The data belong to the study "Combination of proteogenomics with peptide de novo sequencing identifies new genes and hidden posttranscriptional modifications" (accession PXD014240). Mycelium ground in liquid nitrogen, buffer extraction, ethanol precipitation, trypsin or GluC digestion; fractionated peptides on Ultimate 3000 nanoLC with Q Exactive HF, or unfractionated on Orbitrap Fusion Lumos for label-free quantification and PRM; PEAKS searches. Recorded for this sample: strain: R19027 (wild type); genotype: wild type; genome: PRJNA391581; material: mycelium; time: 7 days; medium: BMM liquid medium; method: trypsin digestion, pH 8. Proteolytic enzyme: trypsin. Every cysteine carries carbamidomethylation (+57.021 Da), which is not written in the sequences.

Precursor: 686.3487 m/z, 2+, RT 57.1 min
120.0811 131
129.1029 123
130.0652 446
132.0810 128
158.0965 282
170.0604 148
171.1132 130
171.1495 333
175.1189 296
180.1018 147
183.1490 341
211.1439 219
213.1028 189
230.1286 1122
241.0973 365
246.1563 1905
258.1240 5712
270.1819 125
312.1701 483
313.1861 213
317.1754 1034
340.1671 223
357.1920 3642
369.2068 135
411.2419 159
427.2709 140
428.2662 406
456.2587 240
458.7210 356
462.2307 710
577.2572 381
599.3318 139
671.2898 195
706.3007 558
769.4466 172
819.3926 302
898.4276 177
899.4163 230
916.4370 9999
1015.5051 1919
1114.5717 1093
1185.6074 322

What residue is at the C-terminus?
Arginine, written R.

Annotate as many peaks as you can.
916.4370 → y8
258.1240 → b2
357.1920 → b3
1015.5051 → y9
246.1563 → y2
230.1286 → a2
1114.5717 → y10
462.2307 → y4
706.3007 → y6
428.2662 → a4
577.2572 → y5
458.7210 → y8++
183.1490 → int(PI-CO)
1185.6074 → y11
175.1189 → y1
456.2587 → b4
899.4163 → y8-NH3
211.1439 → int(PI)
671.2898 → int(PIEDTD)
898.4276 → y8-H2O
171.1132 → int(AV)
270.1819 → int(AVV)

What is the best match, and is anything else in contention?
WAVVPIEDTDAR [99%]

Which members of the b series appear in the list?
b2, b3 and b4.

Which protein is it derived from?
Autophagy-related protein 17 (SMACR_04531, A0A8S8ZMM7), residues 508 to 519.